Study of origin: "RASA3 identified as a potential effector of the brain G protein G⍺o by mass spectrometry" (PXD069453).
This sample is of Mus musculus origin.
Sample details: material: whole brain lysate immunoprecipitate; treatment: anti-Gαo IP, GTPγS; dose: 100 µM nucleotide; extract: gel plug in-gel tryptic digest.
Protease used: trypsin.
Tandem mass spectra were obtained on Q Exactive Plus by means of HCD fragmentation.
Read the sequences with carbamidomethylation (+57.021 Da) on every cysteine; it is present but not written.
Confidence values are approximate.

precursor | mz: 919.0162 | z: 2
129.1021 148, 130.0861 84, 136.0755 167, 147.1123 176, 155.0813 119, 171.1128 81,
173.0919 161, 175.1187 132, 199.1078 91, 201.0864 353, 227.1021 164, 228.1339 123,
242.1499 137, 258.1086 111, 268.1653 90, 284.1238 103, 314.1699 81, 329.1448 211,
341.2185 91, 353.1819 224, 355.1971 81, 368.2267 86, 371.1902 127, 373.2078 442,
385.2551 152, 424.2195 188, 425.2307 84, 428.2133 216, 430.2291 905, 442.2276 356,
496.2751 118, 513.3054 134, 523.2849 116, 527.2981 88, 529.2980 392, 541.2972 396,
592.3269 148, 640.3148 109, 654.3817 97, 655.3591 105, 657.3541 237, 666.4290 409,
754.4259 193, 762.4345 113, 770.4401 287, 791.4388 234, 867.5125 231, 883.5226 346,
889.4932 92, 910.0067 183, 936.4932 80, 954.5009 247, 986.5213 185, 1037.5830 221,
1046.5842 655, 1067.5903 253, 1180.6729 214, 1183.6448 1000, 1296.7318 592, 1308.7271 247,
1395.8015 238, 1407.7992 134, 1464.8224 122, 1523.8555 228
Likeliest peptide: EAIGAVIHYLLQVGPEK, 99%
Molecular formula: C85H137N21O24 | Theoretical neutral mass: 1836.0145 Da | Precursor error: +1.8 ppm | Intensity explained: 80% | Bond coverage: 14 of 16 | Protein: Neurochondrin (Ncdn, Q9Z0E0) | Residues: 370-386 | Protein's organism: Mus musculus | Neutral mass: 1836.018 Da
Fragment matches: 147.1123 is y1, 373.2078 is y3, 430.2291 is y4, 529.2980 is y5, 657.3541 is y6, 770.4401 is y7, 883.5226 is y8, 1046.5842 is y9, 1183.6448 is y10, 592.3269 is y10²⁺, 1296.7318 is y11, 1395.8015 is y12, 1523.8555 is y14, 762.4345 is y14²⁺, 201.0864 is b2, 314.1699 is b3, 371.1902 is b4, 442.2276 is b5, 541.2972 is b6, 654.3817 is b7, 791.4388 is b8, 954.5009 is b9, 1067.5903 is b10, 1180.6729 is b11, 1308.7271 is b12, 1407.7992 is b13, 1464.8224 is b14, 129.1021 is y1-H2O, 130.0861 is y1-NH3, 355.1971 is y3-H2O, 353.1819 is b4-H2O, 424.2195 is b5-H2O, 523.2849 is b6-H2O, 936.4932 is b9-H2O, 173.0919 is a2, 513.3054 is a6, 910.0067 is parent-H2O²⁺, 155.0813 is int. GP, 171.1128 is int. IG, 199.1078 is int. PE-CO, 227.1021 is int. PE, 228.1339 is int. QV, 242.1499 is int. LQ, 284.1238 is int. GPE, 341.2185 is int. LQV, 527.2981 is int. IHYL, 136.0755 is immonium Y